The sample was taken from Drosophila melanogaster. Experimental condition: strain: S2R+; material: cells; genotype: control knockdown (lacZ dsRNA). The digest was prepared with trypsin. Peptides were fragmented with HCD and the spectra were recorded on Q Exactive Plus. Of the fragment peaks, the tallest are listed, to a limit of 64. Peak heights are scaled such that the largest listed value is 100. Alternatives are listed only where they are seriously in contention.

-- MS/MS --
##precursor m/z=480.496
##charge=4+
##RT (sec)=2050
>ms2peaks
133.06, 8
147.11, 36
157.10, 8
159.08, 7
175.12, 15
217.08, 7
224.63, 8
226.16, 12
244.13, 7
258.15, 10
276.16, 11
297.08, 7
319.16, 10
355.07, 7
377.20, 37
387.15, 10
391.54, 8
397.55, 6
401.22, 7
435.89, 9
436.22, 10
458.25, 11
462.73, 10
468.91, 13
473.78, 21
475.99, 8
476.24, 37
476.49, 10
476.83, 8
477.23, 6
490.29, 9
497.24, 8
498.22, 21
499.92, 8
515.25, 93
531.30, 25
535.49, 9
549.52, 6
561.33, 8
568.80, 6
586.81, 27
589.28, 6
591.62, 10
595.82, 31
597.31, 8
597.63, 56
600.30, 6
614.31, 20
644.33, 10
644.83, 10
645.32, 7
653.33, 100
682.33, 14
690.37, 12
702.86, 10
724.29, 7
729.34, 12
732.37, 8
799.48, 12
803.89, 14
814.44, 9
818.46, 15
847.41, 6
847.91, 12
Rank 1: KPSSDVDEDKKEAITEK, probability 0.99
Molecular formula: C80H135N21O33 | Calculated monoisotopic mass: 1917.9531 Da | Cleavages seen: 15 of 16 | Observed mass: 1917.955 Da | Order taken from the database: S4-D5
Peaks accounted for:
147.11 → y1
157.10 → b3^2
226.16 → b2
244.13 → int(DK)
258.15 → y2-H2O
276.16 → y2
377.20 → y3
387.15 → int(PSSD)
397.55 → y10^3
401.22 → y7-NH3^2
435.89 → y11^3
436.22 → y11^3 isotope
468.91 → y12^3
473.78 → y8^2
475.99 → prec-H2O^4
476.24 → prec-NH3^4
476.49 → prec-NH3^4 isotope
477.23 → b13^3
490.29 → y4
497.24 → b5-H2O
498.22 → b5-NH3
515.25 → b5
531.30 → y9^2
561.33 → y5
586.81 → y10-H2O^2
591.62 → b16^3
595.82 → y10^2
597.63 → y16^3
614.31 → b6
653.33 → y11^2
690.37 → y6
702.86 → y12^2
729.34 → b7
803.89 → y14^2
818.46 → y7
847.41 → y15^2
847.91 → y15^2 isotope